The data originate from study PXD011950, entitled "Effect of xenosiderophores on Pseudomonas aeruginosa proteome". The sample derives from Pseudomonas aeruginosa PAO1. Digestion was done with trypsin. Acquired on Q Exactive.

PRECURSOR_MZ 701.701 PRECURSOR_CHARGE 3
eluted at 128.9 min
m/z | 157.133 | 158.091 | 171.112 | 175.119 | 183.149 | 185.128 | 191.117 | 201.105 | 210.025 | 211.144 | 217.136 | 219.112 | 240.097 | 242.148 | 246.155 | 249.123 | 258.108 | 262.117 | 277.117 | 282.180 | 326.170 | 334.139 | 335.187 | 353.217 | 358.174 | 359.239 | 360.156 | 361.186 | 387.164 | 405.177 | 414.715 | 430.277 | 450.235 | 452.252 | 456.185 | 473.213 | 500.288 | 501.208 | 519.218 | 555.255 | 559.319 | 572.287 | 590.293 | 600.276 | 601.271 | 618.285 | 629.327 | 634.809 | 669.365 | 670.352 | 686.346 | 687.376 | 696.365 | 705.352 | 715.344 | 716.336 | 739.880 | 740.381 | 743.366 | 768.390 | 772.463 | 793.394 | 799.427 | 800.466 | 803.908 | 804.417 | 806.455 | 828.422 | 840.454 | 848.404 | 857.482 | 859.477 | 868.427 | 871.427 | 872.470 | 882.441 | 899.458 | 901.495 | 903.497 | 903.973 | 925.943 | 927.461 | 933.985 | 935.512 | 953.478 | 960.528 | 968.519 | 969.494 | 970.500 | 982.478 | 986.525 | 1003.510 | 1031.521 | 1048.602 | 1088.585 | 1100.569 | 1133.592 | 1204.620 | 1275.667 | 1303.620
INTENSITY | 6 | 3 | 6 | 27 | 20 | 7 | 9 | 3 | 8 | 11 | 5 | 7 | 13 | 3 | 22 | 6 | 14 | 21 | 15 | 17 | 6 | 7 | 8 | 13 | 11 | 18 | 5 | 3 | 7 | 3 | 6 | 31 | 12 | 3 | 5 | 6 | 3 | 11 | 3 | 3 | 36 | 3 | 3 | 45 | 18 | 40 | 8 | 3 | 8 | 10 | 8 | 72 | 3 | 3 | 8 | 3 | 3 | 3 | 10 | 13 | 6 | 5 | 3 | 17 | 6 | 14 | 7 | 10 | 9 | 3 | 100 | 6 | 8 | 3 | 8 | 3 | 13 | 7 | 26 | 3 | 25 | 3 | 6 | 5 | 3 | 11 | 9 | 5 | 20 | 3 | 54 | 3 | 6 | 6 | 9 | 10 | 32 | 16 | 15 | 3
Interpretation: EQFNVPIAAFEGIQEALAR - near certain, 99%
Chemical formula: C95H147N25O29
Calculated mass: 2102.0797 Da
Protein: Acyl-coenzyme A dehydrogenase (PA2815, Q9I028)
Protein's organism: Pseudomonas aeruginosa
Annotation: 157.133 [internal IA-CO], 158.091 [y1-NH3], 171.112 [internal GI], 175.119 [y1], 183.149 [internal PI-CO], 185.128 [internal IA], 191.117 [internal AF-CO], 211.144 [internal PI], 219.112 [internal AF], 240.097 [b2-H2O], 242.148 [internal IQ], 246.155 [y2], 249.123 [internal FE-CO], 258.108 [b2], 262.117 [internal FN], 277.117 [internal FE], 282.180 [internal PIA], 334.139 [internal FEG], 335.187 [y6-H2O²⁺], 353.217 [internal PIAA], 359.239 [y3], 361.186 [internal FNV], 387.164 [b3-H2O], 405.177 [b3], 430.277 [y4], 500.288 [internal PIAAF], 501.208 [b4-H2O], 519.218 [b4], 559.319 [y5], 590.293 [a5], 600.276 [b5-H2O], 618.285 [b5], 629.327 [y12-H2O²⁺], 669.365 [y6-H2O], 670.352 [y6-NH3], 687.376 [y6], 715.344 [b6], 800.466 [y7], 828.422 [b7], 840.454 [y8-NH3], 857.482 [y8], 882.441 [b8-NH3], 899.458 [b8], 953.478 [b9-NH3], 968.519 [y9-H2O], 969.494 [y9-NH3], 970.500 [b9], 986.525 [y9], 1133.592 [y10], 1204.620 [y11], 1275.667 [y12], 1303.620 [b12]